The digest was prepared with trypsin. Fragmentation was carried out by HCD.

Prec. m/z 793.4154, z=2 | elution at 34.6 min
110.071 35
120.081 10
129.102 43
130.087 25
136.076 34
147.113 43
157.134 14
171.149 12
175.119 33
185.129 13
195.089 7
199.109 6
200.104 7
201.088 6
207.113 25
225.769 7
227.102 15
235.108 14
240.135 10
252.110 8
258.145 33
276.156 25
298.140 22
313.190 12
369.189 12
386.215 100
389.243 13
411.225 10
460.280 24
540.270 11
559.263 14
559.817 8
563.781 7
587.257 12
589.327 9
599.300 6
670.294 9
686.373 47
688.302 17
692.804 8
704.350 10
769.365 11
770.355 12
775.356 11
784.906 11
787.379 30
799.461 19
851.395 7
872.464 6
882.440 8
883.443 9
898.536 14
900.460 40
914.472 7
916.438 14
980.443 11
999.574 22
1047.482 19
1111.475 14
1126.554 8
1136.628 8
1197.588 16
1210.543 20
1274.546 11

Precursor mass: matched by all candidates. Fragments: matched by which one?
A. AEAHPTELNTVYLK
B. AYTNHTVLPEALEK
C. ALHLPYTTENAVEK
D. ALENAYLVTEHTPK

B.

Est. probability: 0.99
Fragment matches:
Imm-H: 110.071
y1-H2O: 129.102
y1-NH3: 130.087
Imm-Y: 136.076
y1: 147.113
int. AL-CO: 157.134
int. AL: 185.129
int. PE-CO: 199.109
int. EA: 201.088
a2: 207.113
int. PE: 227.102
b2: 235.108
int. NH: 252.110
y2-H2O: 258.145
y2: 276.156
int. PEA: 298.140
y3: 389.243
int. LPEA: 411.225
y4: 460.280
int. PEALE: 540.270
a5: 559.263
y10-H2O 2+: 559.817
b10 2+: 563.781
b5: 587.257
y5: 589.327
b11 2+: 599.300
b6-H2O: 670.294
y6: 686.373
b6: 688.302
b7-H2O: 769.365
b7-NH3: 770.355
precursor-NH3 2+: 784.906
b7: 787.379
y7: 799.461
a8: 872.464
b8-H2O: 882.440
b8-NH3: 883.443
y8: 898.536
b8: 900.460
y9: 999.574
b10: 1126.554
y10: 1136.628
b11: 1197.588